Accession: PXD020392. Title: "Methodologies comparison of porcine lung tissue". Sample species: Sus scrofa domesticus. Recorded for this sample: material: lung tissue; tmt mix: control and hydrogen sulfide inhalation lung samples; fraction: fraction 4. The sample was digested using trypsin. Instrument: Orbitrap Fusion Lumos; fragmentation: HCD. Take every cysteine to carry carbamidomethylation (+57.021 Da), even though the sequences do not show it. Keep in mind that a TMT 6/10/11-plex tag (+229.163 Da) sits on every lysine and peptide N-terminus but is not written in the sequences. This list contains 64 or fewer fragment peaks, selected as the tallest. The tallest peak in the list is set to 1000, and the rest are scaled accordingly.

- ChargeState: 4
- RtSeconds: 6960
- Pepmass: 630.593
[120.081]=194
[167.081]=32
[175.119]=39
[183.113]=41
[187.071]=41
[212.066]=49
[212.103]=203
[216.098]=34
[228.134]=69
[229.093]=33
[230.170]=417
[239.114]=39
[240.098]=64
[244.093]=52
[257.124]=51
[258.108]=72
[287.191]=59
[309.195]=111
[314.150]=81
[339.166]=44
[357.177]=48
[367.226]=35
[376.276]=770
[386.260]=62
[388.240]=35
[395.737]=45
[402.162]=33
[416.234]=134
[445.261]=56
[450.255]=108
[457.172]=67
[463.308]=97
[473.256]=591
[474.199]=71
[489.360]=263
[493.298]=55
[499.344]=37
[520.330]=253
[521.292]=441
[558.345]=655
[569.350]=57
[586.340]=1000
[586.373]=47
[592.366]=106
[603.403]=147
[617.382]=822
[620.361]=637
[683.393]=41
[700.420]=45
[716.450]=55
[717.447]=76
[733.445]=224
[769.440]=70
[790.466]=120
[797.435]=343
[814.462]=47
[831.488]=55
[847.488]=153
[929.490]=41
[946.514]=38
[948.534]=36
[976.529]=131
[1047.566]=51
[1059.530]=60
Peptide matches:
1) GYAVLGGEAGSQEVQQVPGSK 99%
PTMs: only the fixed ones | Monoisotopic mass: 2518.3433 Da | Explained intensity: 52% | Backbone bonds with an ion: 14 of 20 | Observed mass: 2518.343 Da | Order taken from the database: G10-Q16
Ion assignments: {"int. GE": 187.071, "int. SQ": 216.098, "int. VQ": 228.134, "whole tag": 230.170, "int. QE-H2O": 240.098, "int. GGE": 244.093, "int. QQ": 257.124, "int. QE": 258.108, "b1+": 287.191, "y4++": 309.195, "int. QEV-H2O": 339.166, "int. QEV": 357.177, "y1+": 376.276, "int. GSQE": 402.162, "b2+": 450.255, "y2+": 463.308, "a3+": 493.298, "y3+": 520.330, "b3+": 521.292, "a4+": 592.366, "y4+": 617.382, "b4+": 620.361, "y5+": 716.450, "b5+": 733.445, "b6+": 790.466, "b7+": 847.488, "a8+": 948.534, "b8+": 976.529, "b9+": 1047.566}
Another precursor seems to contribute: GEGLPNFDNNNIK, charge 3, m/z 630.67; its peaks: b2+ 416.234, b3+ 473.256, y2+ 489.360, b4+ 586.340, y3+ 603.403, b5+ 683.393, y4+ 717.447, b6+ 797.435, y5+ 831.488, y6+ 946.514, b8+ 1059.530